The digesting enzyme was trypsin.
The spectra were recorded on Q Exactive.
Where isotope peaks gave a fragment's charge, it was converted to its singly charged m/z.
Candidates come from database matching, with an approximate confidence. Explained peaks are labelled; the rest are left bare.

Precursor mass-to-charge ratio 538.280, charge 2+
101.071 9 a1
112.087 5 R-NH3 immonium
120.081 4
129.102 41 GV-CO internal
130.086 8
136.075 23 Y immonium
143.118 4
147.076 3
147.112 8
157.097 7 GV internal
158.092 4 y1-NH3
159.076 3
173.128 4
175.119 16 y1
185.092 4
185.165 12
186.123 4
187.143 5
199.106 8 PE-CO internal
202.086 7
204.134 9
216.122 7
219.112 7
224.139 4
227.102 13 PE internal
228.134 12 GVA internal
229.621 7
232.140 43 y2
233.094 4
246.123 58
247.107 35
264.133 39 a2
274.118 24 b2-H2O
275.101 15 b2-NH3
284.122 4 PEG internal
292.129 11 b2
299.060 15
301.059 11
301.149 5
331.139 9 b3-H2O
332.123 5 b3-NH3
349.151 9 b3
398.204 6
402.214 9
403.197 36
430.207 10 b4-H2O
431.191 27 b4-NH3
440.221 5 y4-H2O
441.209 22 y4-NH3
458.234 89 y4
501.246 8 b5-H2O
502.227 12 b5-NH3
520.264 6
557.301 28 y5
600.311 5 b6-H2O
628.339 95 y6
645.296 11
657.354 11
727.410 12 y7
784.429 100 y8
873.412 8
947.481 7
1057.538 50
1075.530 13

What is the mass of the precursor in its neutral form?
From (m/z − 1.00728) × 2 we get 1074.545 Da.

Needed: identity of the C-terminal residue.
Arginine, i.e. R.

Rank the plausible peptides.
  QYGVAVPEGR (99%)

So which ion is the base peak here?
m/z 784.429, ion y8, the last 8 residues (GVAVPEGR), charge 1+.

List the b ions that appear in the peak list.
b2 and b3.

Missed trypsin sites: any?
No missed cleavages.